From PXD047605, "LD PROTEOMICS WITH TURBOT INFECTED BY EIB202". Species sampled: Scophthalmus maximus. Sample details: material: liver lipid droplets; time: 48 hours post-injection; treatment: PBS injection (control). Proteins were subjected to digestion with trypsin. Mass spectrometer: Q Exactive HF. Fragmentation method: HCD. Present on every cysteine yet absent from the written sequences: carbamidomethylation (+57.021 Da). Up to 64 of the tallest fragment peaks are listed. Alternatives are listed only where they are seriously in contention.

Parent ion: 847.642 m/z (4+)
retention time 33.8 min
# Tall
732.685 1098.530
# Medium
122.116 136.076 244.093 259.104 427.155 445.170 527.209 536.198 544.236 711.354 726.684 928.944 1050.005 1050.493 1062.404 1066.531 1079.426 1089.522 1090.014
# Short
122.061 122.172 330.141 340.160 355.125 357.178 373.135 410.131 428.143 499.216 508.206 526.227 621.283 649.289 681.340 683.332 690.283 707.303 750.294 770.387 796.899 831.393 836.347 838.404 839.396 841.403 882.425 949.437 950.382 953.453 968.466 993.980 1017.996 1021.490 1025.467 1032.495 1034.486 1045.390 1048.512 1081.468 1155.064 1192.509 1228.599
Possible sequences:
#1 SGNADVYENEIPGGQYTNLHFQAHSM[Oxidation]GLGHK, 0.99
PTMs: oxidation on M26
Elemental formula: C146H215N43O49S
Share of listed intensity explained: 79%
Cleavages seen: 17 of 30
Order taken from the database: S1-N3, G14-Q15, Y16-T17, N18-L19, F21-Q22, H24-K31
Peak labels:
| m/z | ion |
|---|---|
| 1098.530 | y20++ |
| 732.685 | y20+++ |
| 1066.531 | y20-CH4SO++ |
| 1079.426 | b10 |
| 1090.014 | y20-NH3++ |
| 1050.005 | y19++ |
| 544.236 | b6 |
| 244.093 | int EN |
| 1062.404 | b10-NH3 |
| 928.944 | y16++ |
| 536.198 | int YENE |
| 1089.522 | y20-H2O++ |
| 527.209 | b6-NH3 |
| 445.170 | b5 |
| 427.155 | b5-H2O |
| 259.104 | b3 |
| 136.076 | imm Y |
| 770.387 | y21+++ |
| 340.160 | int PGGQ |
| 950.382 | b9 |
| 373.135 | int ENE |
| 690.283 | b7-NH3 |
| 1192.509 | b11 |
| 428.143 | b5-NH3 |
| 707.303 | b7 |
| 526.227 | b6-H2O |
| 1021.490 | y18++ |
| 836.347 | b8 |
| 1017.996 | y19-CH4SO++ |
| 330.141 | b4 |
| 838.404 | y15-H2O++ |
| 1155.064 | y21++ |
| 953.453 | y9 |
| 357.178 | int NEI |
| 681.340 | y18+++ |
| 683.332 | y12++ |
| 882.425 | y8 |
| 796.899 | y14++ |
| 1228.599 | y11 |
| 355.125 | int ENE-H2O |